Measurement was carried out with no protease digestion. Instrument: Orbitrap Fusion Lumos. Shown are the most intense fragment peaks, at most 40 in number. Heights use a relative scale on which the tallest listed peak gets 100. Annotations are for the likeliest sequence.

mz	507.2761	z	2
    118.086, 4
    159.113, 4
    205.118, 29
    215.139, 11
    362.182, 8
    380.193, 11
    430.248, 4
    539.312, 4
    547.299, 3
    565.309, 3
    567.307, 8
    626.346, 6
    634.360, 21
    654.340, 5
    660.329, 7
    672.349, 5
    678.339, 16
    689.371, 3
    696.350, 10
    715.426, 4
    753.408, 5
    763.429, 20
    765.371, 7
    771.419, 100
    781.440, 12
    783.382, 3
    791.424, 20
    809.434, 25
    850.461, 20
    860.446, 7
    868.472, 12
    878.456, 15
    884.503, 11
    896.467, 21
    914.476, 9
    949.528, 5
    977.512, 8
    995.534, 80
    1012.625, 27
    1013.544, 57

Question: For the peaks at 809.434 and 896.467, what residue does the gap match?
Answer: The separation is 87.033, consistent with serine (S) at residue mass 87.032.

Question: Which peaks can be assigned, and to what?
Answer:
y1+: 118.086
y2+: 205.118
y6+: 634.360
y7+: 771.419
y8+: 884.503
b3+: 380.193
b5+: 565.309
b6+: 696.350
b7+: 809.434
b8+: 896.467
y7-H2O+: 753.408
b3-H2O+: 362.182
b5-H2O+: 547.299
b6-H2O+: 678.339
b7-H2O+: 791.424
b8-H2O+: 878.456
a2+: 215.139
a7+: 781.440
a8+: 868.472
precursor+: 1013.544
internal GKMI: 430.248

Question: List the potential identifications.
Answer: ELHGKMISV (secure)

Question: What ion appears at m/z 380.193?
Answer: m/z 380.193, ion b3+, the first 3 residues (ELH), charge 1+.

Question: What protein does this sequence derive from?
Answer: Scaffold attachment factor B1 (SAFB, Q15424), residues 471 to 479.